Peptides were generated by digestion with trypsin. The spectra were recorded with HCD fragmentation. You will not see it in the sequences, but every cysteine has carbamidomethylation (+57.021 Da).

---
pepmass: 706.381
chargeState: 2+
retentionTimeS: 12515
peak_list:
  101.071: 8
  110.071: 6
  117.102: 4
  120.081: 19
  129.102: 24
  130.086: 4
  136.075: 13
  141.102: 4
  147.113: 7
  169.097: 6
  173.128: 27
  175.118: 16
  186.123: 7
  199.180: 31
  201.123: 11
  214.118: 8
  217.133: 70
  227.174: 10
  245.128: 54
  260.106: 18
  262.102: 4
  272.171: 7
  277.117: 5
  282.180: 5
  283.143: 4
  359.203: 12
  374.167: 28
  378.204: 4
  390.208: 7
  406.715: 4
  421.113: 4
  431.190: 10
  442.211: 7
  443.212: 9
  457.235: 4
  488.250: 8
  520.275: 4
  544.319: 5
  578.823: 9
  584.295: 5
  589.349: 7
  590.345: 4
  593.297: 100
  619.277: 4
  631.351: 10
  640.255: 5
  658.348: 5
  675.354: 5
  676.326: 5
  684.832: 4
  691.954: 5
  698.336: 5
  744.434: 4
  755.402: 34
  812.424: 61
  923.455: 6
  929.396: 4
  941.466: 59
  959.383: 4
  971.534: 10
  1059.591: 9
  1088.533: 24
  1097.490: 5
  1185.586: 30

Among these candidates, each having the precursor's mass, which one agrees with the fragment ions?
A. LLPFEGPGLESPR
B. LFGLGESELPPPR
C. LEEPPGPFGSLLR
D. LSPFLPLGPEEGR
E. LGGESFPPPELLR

Choice A (LLPFEGPGLESPR). Series b and y, matched ions: 14 for A, 2 for B, 1 for C, 2 for D and 1 for E.

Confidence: 0.99
Matched peaks:
- Imm-F, 120.081
- y1, 175.118
- a2, 199.180
- internal PF-CO, 217.133
- b2, 227.174
- internal PF, 245.128
- y2, 272.171
- internal FE, 277.117
- y3, 359.203
- internal PFE, 374.167
- y7 2+, 378.204
- y8 2+, 406.715
- internal PFEG, 431.190
- y4, 488.250
- y11 2+, 593.297
- y6, 658.348
- y7, 755.402
- y8, 812.424
- y9-H2O, 923.455
- y9, 941.466
- y10, 1088.533
- y11, 1185.586